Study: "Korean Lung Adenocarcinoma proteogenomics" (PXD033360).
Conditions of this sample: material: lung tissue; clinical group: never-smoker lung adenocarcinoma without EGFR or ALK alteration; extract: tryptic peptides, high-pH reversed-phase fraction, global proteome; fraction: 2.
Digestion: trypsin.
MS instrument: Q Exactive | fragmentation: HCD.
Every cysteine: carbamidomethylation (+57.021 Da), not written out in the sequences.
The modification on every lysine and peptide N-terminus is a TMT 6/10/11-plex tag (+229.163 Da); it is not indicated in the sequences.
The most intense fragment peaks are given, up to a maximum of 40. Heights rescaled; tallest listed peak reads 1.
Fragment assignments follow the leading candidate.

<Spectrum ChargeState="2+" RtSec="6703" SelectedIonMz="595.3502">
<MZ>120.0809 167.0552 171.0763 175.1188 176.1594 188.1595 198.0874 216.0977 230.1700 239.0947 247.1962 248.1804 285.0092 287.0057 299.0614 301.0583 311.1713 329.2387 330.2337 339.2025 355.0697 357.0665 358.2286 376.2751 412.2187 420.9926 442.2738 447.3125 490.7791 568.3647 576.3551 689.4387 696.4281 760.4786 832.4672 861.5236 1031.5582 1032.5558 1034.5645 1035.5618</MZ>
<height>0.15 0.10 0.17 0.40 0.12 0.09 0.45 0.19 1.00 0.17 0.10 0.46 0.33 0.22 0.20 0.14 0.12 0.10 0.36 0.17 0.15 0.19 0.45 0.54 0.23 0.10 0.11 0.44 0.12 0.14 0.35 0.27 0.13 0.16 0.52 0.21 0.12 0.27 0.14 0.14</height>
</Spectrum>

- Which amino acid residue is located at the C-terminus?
  Arginine (R).

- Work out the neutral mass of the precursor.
  Subtract 1.00728 from the m/z and multiply the result by 2: 1188.686 Da.

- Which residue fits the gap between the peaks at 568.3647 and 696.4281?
  That is a gap of 128.0634, so it matches glutamine (Q) (residue mass 128.0586).

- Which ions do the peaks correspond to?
  175.12 = y1 | 832.47 = y7 | 358.23 = b1 | 568.36 = b3 | 696.43 = b4 | 330.23 = a1 | 339.20 = int(PLQ) | 120.08 = imm F | 230.17 = whole tag

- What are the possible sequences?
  {"QPLQATFR": "98%"}

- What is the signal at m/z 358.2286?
  m/z 358.2286 is due to b1, that is, the first residue (Q), charge 1+.

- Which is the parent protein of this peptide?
  Epiplakin (EPPK1, P58107), residues 1515 to 1522.

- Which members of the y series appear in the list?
  y1 and y7.

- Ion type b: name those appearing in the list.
  b1, b3 and b4.